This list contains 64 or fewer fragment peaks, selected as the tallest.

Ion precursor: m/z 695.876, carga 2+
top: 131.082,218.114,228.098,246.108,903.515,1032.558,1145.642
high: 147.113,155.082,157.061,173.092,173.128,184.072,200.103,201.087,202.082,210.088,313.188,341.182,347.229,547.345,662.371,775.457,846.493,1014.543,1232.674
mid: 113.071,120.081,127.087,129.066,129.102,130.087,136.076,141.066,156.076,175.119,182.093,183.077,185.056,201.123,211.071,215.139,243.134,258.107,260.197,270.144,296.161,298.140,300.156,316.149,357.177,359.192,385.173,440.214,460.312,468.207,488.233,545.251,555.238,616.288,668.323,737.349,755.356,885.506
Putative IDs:
1. (+57.02)-TSLEGALDSLSLK - 85%
Molecular formula: C59H103N15O23 | Share of listed intensity explained: 72% | Backbone bonds with an ion: 12 of 12 | Stretches of unproven order: none
Interpreted peaks: internal-GA 129.066 | y1-H2O 129.102 | y1-NH3 130.087 | a1 131.082 | y1 147.113 | internal-SL-CO 173.128 | internal-SL 201.123 | internal-LE-CO 215.139 | a2 218.114 | b2-H2O 228.098 | internal-LE 243.134 | b2 246.108 | internal-EGA 258.107 | y2 260.197 | internal-LDS-H2O 298.140 | internal-LEG 300.156 | internal-LDS 316.149 | b3-H2O 341.182 | y3 347.229 | internal-GALD 357.177 | b3 359.192 | y4 460.312 | b4 488.233 | b5 545.251 | y5 547.345 | b6 616.288 | y6 662.371 | y7 775.457 | y8 846.493 | y9-H2O 885.506 | y9 903.515 | y10-H2O 1014.543 | y10 1032.558 | y11 1145.642 | y12 1232.674

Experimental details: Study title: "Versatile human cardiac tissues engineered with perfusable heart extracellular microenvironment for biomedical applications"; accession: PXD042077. Taxon: Sus scrofa domesticus. Recorded for this sample: material: decellularized heart extracellular matrix hydrogel. The peptides result from digestion with trypsin. MS instrument: Q Exactive HF | fragmentation: HCD.